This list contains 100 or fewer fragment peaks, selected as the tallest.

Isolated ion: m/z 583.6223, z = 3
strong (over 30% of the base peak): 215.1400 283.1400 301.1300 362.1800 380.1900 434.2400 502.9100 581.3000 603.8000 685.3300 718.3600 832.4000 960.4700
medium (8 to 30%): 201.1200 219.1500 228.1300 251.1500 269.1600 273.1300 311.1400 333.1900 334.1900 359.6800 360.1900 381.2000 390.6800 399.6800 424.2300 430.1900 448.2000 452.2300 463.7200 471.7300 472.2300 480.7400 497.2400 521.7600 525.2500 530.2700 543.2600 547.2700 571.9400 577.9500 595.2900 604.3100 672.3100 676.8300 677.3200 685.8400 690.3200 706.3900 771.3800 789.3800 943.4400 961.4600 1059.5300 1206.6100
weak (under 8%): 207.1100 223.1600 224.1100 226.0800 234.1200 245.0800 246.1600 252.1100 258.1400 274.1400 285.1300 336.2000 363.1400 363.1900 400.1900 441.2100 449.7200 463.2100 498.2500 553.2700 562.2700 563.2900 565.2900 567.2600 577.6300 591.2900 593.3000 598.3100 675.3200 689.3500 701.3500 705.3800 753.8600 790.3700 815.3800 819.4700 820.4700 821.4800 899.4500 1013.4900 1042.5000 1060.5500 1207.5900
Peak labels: 246.1600 is y2; 333.1900 is y3; 434.2400 is y4; 581.3000 is y5; 718.3600 is y6; 359.6800 is y6^2+; 832.4000 is y7; 960.4700 is y8; 480.7400 is y8^2+; 1059.5300 is y9; 530.2700 is y9^2+; 1206.6100 is y10; 603.8000 is y10^2+; 685.3300 is y11^2+; 753.8600 is y12^2+; 502.9100 is y12^3+; 380.1900 is b3; 543.2600 is b4; 690.3200 is b5; 789.3800 is b6; 563.2900 is y5-H2O; 701.3500 is y6-NH3; 815.3800 is y7-NH3; 943.4400 is y8-NH3; 471.7300 is y8-H2O^2+; 472.2300 is y8-NH3^2+; 1042.5000 is y9-NH3; 521.7600 is y9-NH3^2+; 595.2900 is y10-NH3^2+; 676.8300 is y11-NH3^2+; 362.1800 is b3-H2O; 525.2500 is b4-H2O; 672.3100 is b5-H2O; 771.3800 is b6-H2O; 899.4500 is b7-H2O; 1013.4900 is b8-H2O; 215.1400 is a2; 577.9500 is precursor-NH3^3+; 251.1500 is LH internal; 252.1100 is NH internal; 301.1300 is HY internal; 311.1400 is YF internal
Assignment: ELHYFVQNHFTSAR
Chance of being right: 99%
Other contenders: -
Modifications: none
Elemental formula: C80H113N23O22
Precursor mass error: +1.2 ppm
Intensity explained: 64%
Protein: Cytochrome b-c1 complex subunit 2, mitochondrial (Uqcrc2, P32551)
Location: 203-216
Taxon: Rattus norvegicus
Peptide ends: one end was not made by the enzyme
Residues whose order the peaks leave open: E1-L2, A13-R14

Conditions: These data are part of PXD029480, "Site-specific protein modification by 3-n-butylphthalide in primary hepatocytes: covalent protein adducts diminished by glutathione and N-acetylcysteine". Source organism: Rattus norvegicus. Digested with trypsin. Mass spectrometer used: Q Exactive HF-X.